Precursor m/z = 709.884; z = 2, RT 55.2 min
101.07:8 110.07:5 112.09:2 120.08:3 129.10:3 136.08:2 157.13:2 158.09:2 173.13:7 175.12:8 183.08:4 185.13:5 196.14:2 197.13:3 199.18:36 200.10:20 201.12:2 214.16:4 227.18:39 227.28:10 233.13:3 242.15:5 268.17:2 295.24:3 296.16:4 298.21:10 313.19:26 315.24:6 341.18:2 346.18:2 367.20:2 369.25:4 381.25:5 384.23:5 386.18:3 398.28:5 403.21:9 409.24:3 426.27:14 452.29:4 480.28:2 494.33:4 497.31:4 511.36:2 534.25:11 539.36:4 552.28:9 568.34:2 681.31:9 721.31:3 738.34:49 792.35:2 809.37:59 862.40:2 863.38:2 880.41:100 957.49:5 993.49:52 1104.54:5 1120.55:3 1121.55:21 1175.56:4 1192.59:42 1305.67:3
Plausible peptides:
* ILAQLAAGFMGGNR (confidence 70%)
* ILAQIAAGFMGGNR (confidence 25%)
These differ only by I and L, which have the same mass.
Precursor neutral mass: 1417.753 Da
Peaks accounted for under the best match: Imm-Q (101.07), Imm-R-17 (112.09), Imm-F (120.08), LA-28 internal (157.13), y1-17 (158.09), y1 (175.12), LA internal (185.13), a2 (199.18), AQ internal (200.10), QL-28 internal (214.16), b2 (227.18), QL internal (242.15), b3 (298.21), LAQ internal (313.19), y3 (346.18), AQLA internal (384.23), y4-17 (386.18), a4 (398.28), y4 (403.21), b4-17 (409.24), b4 (426.27), a5 (511.36), y5 (534.25), b5 (539.36), y6 (681.31), y7-17 (721.31), y7 (738.34), y8-17 (792.35), y8 (809.37), y9-17 (863.38), y9 (880.41), y10 (993.49), y11-17 (1104.54), y11 (1121.55), y12-17 (1175.56), y12 (1192.59), y13 (1305.67)

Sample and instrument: Proteins were cut into peptides with trypsin. Fragmentation by HCD.